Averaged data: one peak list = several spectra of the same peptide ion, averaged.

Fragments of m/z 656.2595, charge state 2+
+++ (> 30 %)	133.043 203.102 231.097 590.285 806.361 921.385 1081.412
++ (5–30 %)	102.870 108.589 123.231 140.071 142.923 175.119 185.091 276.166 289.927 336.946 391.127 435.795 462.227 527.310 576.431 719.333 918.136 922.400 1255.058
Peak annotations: 175.119 y1, 276.166 y2, 462.227 y4, 590.285 y5, 719.333 y6, 806.361 y7, 921.385 y8, 1081.412 y9, 231.097 b2, 391.127 b3, 203.102 a2, 133.043 imm(C(cam)), 922.400 y8 isotope
Peptide: TEC[Carbamidomethyl]DSEQGETR, 99%
Mods: carbamidomethylation on C3 | Formula: C48H78N16O25S | Explained intensity: 81% | Cleavages seen: 8 of 10

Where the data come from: The sample comes from Mus musculus. Fragmentation technique: HCD.